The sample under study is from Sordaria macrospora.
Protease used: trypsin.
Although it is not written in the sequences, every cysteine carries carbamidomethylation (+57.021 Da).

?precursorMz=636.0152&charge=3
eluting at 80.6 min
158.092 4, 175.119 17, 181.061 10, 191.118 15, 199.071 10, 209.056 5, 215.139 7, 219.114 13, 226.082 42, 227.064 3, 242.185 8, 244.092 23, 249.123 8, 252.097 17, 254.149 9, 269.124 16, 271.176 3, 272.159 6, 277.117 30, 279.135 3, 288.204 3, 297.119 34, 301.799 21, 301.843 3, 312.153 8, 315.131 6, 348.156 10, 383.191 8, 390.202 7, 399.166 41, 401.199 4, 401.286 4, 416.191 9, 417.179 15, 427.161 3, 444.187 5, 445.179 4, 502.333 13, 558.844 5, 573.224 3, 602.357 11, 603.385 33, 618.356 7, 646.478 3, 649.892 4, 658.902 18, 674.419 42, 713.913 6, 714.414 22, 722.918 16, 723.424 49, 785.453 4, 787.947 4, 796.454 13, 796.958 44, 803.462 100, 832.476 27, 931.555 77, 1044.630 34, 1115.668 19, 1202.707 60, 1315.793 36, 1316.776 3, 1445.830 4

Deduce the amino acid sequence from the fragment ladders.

Taking the precursor at m/z 636.0152 with its charge of 3+, we get a neutral mass of 1905.024 Da.

Reading the y ions from the C-terminus, with water plus a proton (19.018) as the start:
y1 175.119: +156.101 = R
y2 288.204: +113.085 = L/I
y3 401.286: +113.082 = L/I
y4 502.333: +101.047 = T
y5 603.385: +101.052 = T
y6 674.419: +71.034 = A
y7 803.462: +129.043 = E
y8 931.555: +128.093 = K
y9 1044.630: +113.075 = L/I
y10 1115.668: +71.038 = A
y11 1202.707: +87.039 = S
y12 1315.793: +113.086 = L/I
Last y ion to whole peptide (MH+): 590.24 = a stretch of undetermined residues

b ions, from the N-terminus, starting at a proton (1.007):
b2 244.092: +243.085 = maybe D + Q, or E + N, or G + W; order not shown
b3 315.131: +71.039 = A

From b 315.131, y 1315.793 and the neutral mass: 276.11 = maybe E + F; order not shown

These singly charged ions give only part of the sequence: <243.085>A<276.11>LSALKEATTLLR. Each L may be isoleucine.

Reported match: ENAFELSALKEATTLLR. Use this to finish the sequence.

EN accounts for the 243.085 gap (calc. 243.086).
FE accounts for the 276.11 gap (calc. 276.111).
Peptide mass: 1905.021 Da (calculated).

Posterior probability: 99%
Fragment matches: 158.092: y_1-NH3+, 175.119: y_1+, 191.118: internal AF-CO, 215.139: internal TL, 219.114: internal AF, 226.082: b_2-H2O+, 227.064: b_2-NH3+, 242.185: internal LK, 244.092: b_2+, 249.123: internal FE-CO, 254.149: internal LSA-H2O, 271.176: y_2-NH3+, 272.159: internal LSA, 277.117: internal FE, 288.204: y_2+, 297.119: b_3-H2O+, 315.131: b_3+, 348.156: internal AFE, 390.202: internal FEL, 401.286: y_3+, 444.187: b_4-H2O+, 502.333: y_4+, 573.224: b_5-H2O+, 603.385: y_5+, 649.892: y_12-NH3++, 674.419: y_6+, 713.913: y_13-H2O++, 714.414: y_13-NH3++, 722.918: y_13++, 785.453: y_7-H2O+, 787.947: y_14-NH3++, 796.454: y_14++, 803.462: y_7+, 931.555: y_8+, 1044.630: y_9+, 1115.668: y_10+, 1202.707: y_11+, 1315.793: y_12+